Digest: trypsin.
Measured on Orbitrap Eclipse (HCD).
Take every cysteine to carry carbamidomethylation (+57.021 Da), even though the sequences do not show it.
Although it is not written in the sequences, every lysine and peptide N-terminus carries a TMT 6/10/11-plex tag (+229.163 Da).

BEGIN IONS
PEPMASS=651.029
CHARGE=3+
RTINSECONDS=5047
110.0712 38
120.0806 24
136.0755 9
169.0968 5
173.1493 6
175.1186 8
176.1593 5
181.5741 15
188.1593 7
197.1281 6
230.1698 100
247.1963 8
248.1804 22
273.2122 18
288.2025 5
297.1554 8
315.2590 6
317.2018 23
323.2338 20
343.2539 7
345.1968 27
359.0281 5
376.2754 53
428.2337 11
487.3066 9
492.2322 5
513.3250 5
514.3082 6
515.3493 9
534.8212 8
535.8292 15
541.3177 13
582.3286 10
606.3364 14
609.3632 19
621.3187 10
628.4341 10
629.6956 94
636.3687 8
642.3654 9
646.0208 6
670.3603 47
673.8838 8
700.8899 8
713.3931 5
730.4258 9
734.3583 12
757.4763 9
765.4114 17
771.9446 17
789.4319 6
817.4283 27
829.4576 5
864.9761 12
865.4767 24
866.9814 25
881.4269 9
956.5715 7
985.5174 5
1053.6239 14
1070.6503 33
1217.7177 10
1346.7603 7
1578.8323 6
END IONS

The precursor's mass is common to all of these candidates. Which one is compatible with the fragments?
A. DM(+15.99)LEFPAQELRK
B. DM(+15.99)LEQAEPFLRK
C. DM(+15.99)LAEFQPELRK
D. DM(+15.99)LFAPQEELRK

DM(+15.99)LEFPAQELRK, choice A. The number of matched b and y ions is 14 for A, 10 for B, 7 for C and 7 for D.

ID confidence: 0.99
Fragment annotation:
imm F: 120.0806
cleaved tag: 230.1698
internal-PAQ: 297.1554
a1: 317.2018
y3(2+): 323.2338
b1: 345.1968
y1: 376.2754
b2-CH4SO: 428.2337
y6(2+): 487.3066
b2: 492.2322
y2-NH3: 515.3493
y7(2+): 535.8292
b3-CH4SO: 541.3177
y8(2+): 609.3632
y3-NH3: 628.4341
parent-CH4SO(3+): 629.6956
b4-CH4SO: 670.3603
y9(2+): 673.8838
y10(2+): 730.4258
b4: 734.3583
y4-NH3: 757.4763
b5-CH4SO: 817.4283
b5: 881.4269
y6-NH3: 956.5715
b7-CH4SO: 985.5174
y7-NH3: 1053.6239
y7: 1070.6503
y8: 1217.7177
y9: 1346.7603